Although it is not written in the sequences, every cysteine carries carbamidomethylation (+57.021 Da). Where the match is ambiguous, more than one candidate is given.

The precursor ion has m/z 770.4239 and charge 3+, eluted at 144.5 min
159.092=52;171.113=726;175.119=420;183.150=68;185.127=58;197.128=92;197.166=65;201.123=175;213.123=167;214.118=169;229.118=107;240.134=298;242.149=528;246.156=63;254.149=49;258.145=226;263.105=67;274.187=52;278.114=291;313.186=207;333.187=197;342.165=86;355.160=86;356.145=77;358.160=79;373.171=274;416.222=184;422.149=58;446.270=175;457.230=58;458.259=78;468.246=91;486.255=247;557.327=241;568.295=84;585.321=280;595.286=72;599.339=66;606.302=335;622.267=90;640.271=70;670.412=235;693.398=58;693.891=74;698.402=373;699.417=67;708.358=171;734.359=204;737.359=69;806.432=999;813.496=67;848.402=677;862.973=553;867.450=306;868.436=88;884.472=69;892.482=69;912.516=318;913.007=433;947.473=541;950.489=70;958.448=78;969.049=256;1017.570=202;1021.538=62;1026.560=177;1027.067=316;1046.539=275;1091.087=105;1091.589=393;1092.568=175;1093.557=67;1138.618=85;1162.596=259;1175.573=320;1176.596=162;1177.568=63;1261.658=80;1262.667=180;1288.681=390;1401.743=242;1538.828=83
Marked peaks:
m/z 175.119: y1+
m/z 416.222: y4+
m/z 884.472: y8+
m/z 693.398: y12++
m/z 806.432: y14++
m/z 862.973: y15++
m/z 912.516: y16++
m/z 969.049: y17++
m/z 1026.560: y18++
m/z 1091.087: y19++
m/z 258.145: b2+
m/z 373.171: b3+
m/z 486.255: b4+
m/z 585.321: b5+
m/z 698.402: b6+
m/z 867.450: y8-NH3+
m/z 1017.570: y18-H2O++
m/z 240.134: b2-H2O+
m/z 355.160: b3-H2O+
m/z 356.145: b3-NH3+
m/z 468.246: b4-H2O+
m/z 568.295: b5-NH3+
m/z 458.259: a4+
m/z 557.327: a5+
m/z 670.412: a6+
m/z 358.160: int EDL
m/z 457.230: int EDLV
m/z 1027.067: y18++ isotope
Candidate peptides:
* KEDLVLPEFLQLPSQRPGSR: almost certain, 99%
Molecular formula: C103H169N29O31
Calculated mass: 2308.2539 Da
Precursor mass error: -1.8 ppm
Protein: Regulator of G-protein signaling 14 (Rgs14, P97492)
Residues: 524-543
Precursor neutral mass: 2308.250 Da
Residues the ladder does not order: P7-E8, F9-L12, P13-R16, P17-S19

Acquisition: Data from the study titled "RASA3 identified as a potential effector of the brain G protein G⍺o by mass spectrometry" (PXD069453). Source organism: Mus musculus. Sample conditions: material: whole brain lysate immunoprecipitate; treatment: anti-Gαo IP, GDP; dose: 100 µM nucleotide; extract: gel plug in-gel tryptic digest. The peptides result from digestion with trypsin. Instrument used: Q Exactive Plus.